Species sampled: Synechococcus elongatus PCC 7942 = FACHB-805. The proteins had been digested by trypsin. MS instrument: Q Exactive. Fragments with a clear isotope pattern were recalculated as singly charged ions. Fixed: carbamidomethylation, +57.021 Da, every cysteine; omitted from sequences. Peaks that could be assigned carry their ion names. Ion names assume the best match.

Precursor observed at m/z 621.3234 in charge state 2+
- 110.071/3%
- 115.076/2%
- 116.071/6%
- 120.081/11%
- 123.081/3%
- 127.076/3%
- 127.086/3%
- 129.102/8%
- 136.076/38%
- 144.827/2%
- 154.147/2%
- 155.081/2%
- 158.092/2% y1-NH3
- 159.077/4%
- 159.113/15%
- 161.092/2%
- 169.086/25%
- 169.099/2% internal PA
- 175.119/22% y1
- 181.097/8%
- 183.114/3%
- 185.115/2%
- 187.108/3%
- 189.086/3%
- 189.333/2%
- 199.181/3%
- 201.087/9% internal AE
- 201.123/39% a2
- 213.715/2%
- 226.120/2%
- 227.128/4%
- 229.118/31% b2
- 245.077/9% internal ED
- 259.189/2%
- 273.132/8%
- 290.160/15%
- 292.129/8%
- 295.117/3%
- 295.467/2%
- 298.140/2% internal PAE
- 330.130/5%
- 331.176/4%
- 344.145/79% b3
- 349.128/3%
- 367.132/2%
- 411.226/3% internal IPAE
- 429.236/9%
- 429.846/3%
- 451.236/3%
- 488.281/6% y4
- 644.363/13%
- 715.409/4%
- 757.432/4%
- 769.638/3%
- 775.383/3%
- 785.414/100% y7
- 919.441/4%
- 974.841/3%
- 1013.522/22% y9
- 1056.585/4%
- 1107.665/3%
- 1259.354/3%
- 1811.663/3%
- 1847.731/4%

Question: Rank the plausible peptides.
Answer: VEDIPAEIAER
Estimated probability: 99%